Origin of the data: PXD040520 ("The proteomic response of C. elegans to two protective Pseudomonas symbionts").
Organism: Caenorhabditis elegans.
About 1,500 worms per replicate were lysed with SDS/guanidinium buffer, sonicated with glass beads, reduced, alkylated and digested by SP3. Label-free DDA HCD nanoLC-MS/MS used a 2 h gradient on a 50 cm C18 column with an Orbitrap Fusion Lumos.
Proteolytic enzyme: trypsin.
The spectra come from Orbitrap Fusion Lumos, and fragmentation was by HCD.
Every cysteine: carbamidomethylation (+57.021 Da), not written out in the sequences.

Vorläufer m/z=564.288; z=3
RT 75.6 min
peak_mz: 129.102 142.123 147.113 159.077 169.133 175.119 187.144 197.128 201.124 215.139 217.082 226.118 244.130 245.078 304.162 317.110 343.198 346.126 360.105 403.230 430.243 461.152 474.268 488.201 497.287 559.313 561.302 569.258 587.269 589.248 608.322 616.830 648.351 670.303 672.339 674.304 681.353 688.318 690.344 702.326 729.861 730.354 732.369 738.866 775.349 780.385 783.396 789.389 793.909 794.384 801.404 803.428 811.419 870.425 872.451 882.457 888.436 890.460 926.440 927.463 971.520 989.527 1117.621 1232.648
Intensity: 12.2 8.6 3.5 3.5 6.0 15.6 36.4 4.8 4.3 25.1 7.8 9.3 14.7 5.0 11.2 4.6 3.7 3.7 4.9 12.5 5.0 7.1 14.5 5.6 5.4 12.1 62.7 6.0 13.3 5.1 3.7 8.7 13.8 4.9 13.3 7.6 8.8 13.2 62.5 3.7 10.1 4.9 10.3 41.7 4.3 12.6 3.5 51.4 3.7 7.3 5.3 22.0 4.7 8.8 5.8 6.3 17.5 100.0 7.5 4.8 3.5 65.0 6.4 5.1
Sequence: LTDEDKVSIESAVER - near certain
Molecular formula: C70H119N19O29 | Calculated mass: 1689.8421 Da | Intensity explained: 81% | Organism: Caenorhabditis elegans | Neutral mass: 1689.842 Da
Matched peaks:
159.077  internal-SA
175.119  y1+
187.144  a2+
197.128  b2-H2O+
201.124  internal-SI
215.139  b2+
217.082  internal-TD
244.130  internal-DK
245.078  internal-DE
304.162  y2+
343.198  internal-DKV
346.126  internal-TDE
360.105  internal-DED
403.230  y3+
461.152  internal-TDED
474.268  y4+
488.201  internal-DEDK
559.313  y10++
561.302  y5+
608.322  y11-NH3++
616.830  y11++
672.339  y6-H2O+
681.353  y12++
690.344  y6+
702.326  b6+
729.861  y13-H2O++
730.354  y13-NH3++
738.866  y13++
780.385  y14-H2O++
783.396  b7-H2O+
789.389  y14++
801.404  b7+
803.428  y7+
870.425  b8-H2O+
872.451  y8-H2O+
888.436  b8+
890.460  y8+
971.520  y9-H2O+
989.527  y9+
1117.621  y10+
1232.648  y11+